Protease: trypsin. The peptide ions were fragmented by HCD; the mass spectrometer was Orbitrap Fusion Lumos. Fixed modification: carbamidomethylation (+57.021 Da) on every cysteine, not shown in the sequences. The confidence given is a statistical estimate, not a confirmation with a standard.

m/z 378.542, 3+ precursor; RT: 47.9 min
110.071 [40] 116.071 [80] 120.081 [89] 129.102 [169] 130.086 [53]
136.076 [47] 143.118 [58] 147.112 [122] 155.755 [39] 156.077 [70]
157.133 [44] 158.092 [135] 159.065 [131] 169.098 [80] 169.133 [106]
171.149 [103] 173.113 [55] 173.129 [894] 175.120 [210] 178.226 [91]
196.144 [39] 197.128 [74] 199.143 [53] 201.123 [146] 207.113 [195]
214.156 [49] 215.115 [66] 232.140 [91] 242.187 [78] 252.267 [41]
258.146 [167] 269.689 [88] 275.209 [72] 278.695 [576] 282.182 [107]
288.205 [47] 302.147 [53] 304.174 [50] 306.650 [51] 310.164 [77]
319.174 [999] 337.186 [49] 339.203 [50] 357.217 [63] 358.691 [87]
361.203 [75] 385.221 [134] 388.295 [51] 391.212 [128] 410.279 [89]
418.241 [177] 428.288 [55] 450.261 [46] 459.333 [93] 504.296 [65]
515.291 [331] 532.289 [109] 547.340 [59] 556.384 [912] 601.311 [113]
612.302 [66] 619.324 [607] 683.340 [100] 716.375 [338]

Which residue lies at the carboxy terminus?
Arginine [R].

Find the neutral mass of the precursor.
First m/z − 1.00728, then × 3: 1132.604 Da.

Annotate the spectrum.
y1 175.120
y2 232.140
y3 319.174
y4 418.241
y5 515.291
y5 2+ 258.146
y8 2+ 450.261
b3 391.212
b4 504.296
b5 619.324
b5 2+ 310.164
b6 716.375
b6 2+ 358.691
y1-NH3 158.092
y2-NH3 215.115
y3-NH3 302.147
y6-H2O 612.302
b5-H2O 601.311
a2 207.113
internal PV-CO 169.133
internal PV 197.128
internal RLD 385.221
internal FRLD 532.289
imm(F) 120.081

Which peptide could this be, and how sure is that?
* SFRLDPVSGR 99%

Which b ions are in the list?
b3, b4, b5 and b6.

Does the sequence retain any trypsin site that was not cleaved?
After R3; 1 in total.